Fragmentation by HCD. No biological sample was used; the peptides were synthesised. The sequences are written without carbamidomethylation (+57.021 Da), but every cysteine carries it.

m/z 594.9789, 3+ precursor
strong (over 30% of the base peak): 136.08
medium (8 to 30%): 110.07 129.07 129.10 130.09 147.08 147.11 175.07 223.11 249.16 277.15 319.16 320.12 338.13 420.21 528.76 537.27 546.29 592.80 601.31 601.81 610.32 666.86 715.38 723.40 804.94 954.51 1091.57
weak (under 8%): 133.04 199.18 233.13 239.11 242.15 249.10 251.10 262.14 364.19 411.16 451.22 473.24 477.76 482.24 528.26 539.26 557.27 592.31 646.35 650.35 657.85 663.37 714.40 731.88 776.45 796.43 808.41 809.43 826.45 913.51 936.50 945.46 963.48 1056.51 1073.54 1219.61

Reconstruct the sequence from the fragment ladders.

The 3+ precursor at m/z 594.9789 corresponds to a neutral mass of 1781.915 Da.

From the C-terminus, the y series, with water plus one proton (19.018) as its origin:
y1 147.11: +128.09 = K
y2 262.14: +115.03 = D
y3 319.16: +57.02 = G
y4 420.21: +101.05 = T
y5 557.27: +137.06 = H
y7 826.45: +269.18 = a gap that fits L/I + R (order open)
y8 954.51: +128.06 = Q
y9 1091.57: +137.06 = H
Step from the last y ion to MH+: 691.35 = an unassigned stretch

Beginning at a proton (1.007), read the b ions from the N-terminus:
b2 175.07: +174.06 = a gap consistent with S + S
b3 338.13: +163.06 = Y
b4 451.22: +113.09 = L/I

Given the precursor mass, the b ion at 451.22 and the y ion at 1091.57 break bonds that are 241.14 apart: a gap that fits L/I + Q (order open)

Partial sequence: [gap 174.06]YL[gap 241.14]HQ[gap 269.18]HTGDK. Any L could be I.

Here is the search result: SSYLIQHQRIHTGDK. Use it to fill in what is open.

The gap of 174.06 is SS, calculated 174.064.
The gap of 241.14 is IQ, calculated 241.143.
The gap of 269.18 is RI, calculated 269.185.
The peptide's calculated mass is 1781.917 Da.

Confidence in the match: high
Fragment matches: 136.08: immonium Y; 320.12: b3-H2O; 666.86: y11²⁺; 129.10: y1-H2O; 723.40: y12²⁺; 420.21: y4; 147.08: a2; 546.29: y9²⁺; 249.16: int. YL-CO; 601.81: y10-NH3²⁺; 223.11: int. SY-CO; 610.32: y10²⁺; 1091.57: y9; 110.07: immonium H; 277.15: int. YL; 175.07: b2; 319.16: y3; 147.11: y1; 601.31: y10-H2O²⁺; 338.13: b3; 804.94: y13²⁺; 954.51: y8; 130.09: y1-NH3; 557.27: y5; 251.10: int. SY; 657.85: y11-H2O²⁺; 826.45: y7; 714.40: y12-H2O²⁺; 239.11: int. HT; 262.14: y2; 539.26: y5-H2O; 451.22: b4; 411.16: int. HTGD; 364.19: int. SYL; 796.43: y13-NH3²⁺; 242.15: int. IQ; 809.43: y7-NH3; 477.76: y8²⁺; 936.50: y8-H2O